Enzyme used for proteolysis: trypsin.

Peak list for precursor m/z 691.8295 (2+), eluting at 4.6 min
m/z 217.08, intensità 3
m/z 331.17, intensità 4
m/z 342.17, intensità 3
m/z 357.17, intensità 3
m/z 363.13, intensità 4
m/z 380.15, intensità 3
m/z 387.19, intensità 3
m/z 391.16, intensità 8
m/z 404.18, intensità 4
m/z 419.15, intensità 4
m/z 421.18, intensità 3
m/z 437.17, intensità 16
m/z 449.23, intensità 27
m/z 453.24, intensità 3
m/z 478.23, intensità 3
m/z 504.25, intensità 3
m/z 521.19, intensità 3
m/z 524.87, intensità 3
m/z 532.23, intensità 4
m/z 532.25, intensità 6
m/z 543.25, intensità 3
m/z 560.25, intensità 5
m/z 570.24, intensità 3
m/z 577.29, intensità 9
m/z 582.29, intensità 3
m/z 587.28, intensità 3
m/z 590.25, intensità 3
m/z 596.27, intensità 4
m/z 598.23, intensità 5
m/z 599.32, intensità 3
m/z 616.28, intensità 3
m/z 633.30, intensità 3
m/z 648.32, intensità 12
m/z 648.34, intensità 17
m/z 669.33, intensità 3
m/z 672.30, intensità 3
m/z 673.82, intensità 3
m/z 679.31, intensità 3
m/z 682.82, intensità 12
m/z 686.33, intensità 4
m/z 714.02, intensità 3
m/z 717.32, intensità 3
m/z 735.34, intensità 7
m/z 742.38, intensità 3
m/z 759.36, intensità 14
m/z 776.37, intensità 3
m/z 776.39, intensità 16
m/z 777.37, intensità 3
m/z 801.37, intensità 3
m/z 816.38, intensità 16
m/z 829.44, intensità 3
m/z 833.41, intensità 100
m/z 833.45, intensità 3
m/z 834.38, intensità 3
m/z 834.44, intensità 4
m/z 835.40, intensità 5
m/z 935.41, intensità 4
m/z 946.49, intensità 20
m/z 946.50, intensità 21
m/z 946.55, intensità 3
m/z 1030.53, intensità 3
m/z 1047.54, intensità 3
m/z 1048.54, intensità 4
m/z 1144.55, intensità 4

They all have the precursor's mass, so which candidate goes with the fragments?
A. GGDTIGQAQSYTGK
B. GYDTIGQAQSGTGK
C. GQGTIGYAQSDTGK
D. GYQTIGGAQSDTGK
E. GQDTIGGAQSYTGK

The answer is GYDTIGQAQSGTGK, option B.

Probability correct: 99%
Fragment matches: internal-DT at 217.08 | internal-YDT at 380.15 | internal-DTIG at 387.19 | b4-H2O at 419.15 | b4 at 437.17 | y5 at 449.23 | b5-H2O at 532.25 | y6 at 577.29 | y7 at 648.34 | prec-H2O²⁺ at 682.82 | b7-H2O at 717.32 | b7 at 735.34 | y8-NH3 at 759.36 | y8 at 776.39 | y9-NH3 at 816.38 | y9 at 833.41 | y10 at 946.50 | y11-NH3 at 1030.53 | y11 at 1047.54 | y12-H2O at 1144.55